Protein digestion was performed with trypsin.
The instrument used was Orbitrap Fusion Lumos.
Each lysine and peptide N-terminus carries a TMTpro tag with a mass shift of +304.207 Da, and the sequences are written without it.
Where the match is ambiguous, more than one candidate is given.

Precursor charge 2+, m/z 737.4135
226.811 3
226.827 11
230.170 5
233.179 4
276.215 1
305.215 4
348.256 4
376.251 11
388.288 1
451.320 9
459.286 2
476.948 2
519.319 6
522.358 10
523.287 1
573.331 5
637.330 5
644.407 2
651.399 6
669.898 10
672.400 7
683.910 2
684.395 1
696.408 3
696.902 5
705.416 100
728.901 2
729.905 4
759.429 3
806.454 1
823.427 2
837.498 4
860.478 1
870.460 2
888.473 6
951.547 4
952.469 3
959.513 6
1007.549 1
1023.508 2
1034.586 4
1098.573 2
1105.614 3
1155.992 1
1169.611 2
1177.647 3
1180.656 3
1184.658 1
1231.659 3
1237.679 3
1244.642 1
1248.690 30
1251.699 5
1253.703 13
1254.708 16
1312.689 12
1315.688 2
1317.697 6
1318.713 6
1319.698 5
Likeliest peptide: AM(ox)NVSEAK
Estimated confidence: very high, 99%
Also possible: none found
Precursor mass error: -2.0 ppm
From protein: Putative RNA-binding protein (rbpA, Q6MN64)
Protein positions: 73-80
Observed mass: 1472.812 Da
Peak identities: 305.215 (tag ion); 348.256 (a1); 376.251 (b1); 451.320 (y1); 459.286 (b2-64); 522.358 (y2); 523.287 (b2); 573.331 (b3-64); 637.330 (b3); 651.399 (y3); 672.400 (b4-64); 705.416 (prec-64^2); 728.901 (prec-17^2); 759.429 (b5-64); 823.427 (b5); 837.498 (y5); 888.473 (b6-64); 951.547 (y6); 952.469 (b6); 959.513 (b7-64); 1023.508 (b7); 1034.586 (y7-64); 1098.573 (y7)